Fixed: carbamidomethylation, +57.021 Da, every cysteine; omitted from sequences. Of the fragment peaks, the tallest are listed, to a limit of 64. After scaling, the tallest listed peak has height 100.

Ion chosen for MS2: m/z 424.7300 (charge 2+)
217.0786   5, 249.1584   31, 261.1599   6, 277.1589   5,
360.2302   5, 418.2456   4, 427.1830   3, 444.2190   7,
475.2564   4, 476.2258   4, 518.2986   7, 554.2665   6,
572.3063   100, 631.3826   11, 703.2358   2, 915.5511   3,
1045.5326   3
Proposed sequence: YLPDVNK (98%)
Molecular formula: C39H61N9O12; Error: +1.7 ppm; Intensity explained: 59%; Measured neutral mass: 847.445 Da; Order not fixed by the main ion series: Y1-L2, N6-K7
Identified fragments: 261.1599 is y2; 277.1589 is b2; 360.2302 is y3; 475.2564 is y4; 572.3063 is y5

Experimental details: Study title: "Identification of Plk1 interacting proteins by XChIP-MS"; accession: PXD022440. The sample was sourced from Xenopus laevis. The study asks which chromatin-bound and nuclear proteins interact with Polo-like kinase 1 during unperturbed DNA replication in Xenopus egg extracts. Sperm nuclei replicated in extract for 15 or 60 minutes were cross-linked, their chromatin was sheared, and it was immunoprecipitated with anti-Plk1 or pre-immune control serum before shotgun proteomics. Experimental condition: material: chromatin immunoprecipitate from sperm nuclei replicated in egg extract; extract: formaldehyde cross-linked chromatin immunoprecipitation, in-gel tryptic digest. Protein cleavage by trypsin. For these measurements the instrument was TripleTOF 4600.